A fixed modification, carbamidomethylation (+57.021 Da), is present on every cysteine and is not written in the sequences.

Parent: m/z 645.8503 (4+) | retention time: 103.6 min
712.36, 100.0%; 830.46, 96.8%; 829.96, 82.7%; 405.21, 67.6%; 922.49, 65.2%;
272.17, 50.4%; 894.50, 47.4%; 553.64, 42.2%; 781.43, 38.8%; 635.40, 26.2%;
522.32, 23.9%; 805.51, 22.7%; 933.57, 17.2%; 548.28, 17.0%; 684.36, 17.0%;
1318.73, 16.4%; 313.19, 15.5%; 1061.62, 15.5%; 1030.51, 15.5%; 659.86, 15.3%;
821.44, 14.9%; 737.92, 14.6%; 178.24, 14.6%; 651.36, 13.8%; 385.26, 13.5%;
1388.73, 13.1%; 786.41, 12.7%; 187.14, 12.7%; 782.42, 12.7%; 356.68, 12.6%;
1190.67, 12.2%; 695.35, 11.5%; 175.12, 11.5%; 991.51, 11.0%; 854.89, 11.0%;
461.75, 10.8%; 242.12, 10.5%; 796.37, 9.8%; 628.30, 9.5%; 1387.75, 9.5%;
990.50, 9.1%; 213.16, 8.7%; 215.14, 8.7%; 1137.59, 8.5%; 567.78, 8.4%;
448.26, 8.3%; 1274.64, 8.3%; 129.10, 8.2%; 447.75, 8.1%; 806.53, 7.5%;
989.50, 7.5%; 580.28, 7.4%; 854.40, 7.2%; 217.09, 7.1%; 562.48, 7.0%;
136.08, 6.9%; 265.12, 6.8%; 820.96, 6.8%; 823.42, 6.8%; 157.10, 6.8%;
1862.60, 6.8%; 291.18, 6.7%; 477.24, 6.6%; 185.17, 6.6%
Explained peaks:
* 175.12 = y1 +R
* 272.17 = y2 +P
* 385.26 = y3 +I
* 522.32 = y4 +H
* 635.40 = y5 +L
* 805.51 = y7 +GI
* 933.57 = y8 +Q
* 1061.62 = y9 +Q
* 1190.67 = y10 +E
* 1318.73 = y11 +Q
* 659.86 = y11++
* 737.92 = y13++ +GV
* 781.43 = y14++ +S
* 829.96 = y15++ +P
* 553.64 = y15+++
* 712.36 = b7
* 356.68 = b7++
* 405.21 = b8++ +P
* 922.49 = b9 +L
* 461.75 = b9++
* 651.36 = y11-NH3++
* 820.96 = y15-H2O++
* 821.44 = y15-NH3++
* 684.36 = a7
* 894.50 = a9
* 129.10 = internal GV-CO
* 157.10 = internal GV
* 242.12 = internal PSG
* 830.46 = y15++ iso1
Sequence: WSRPGGAPLPSGVQEQQGILHIPR (99%)
PTMs: none; Elemental formula: C115H182N36O32; Error: +0.0 ppm; Explained intensity: 72%; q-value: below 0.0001; Protein match: Basement membrane proteoglycan (unc-52, Q06561); Protein positions: 1350-1373; Taxon: Caenorhabditis elegans; Precursor neutral mass: 2579.372 Da

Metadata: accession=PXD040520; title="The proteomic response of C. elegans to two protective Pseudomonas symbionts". Sampled organism(s): Caenorhabditis elegans. Sample conditions: material: whole body; genotype: wild type; treatment: Escherichia coli OP50 (control); time: 12 h post L4 (young adult); medium: peptone-free medium plates. The digest was prepared with trypsin. The mass spectrometer used was Orbitrap Fusion Lumos, with HCD as the fragmentation method.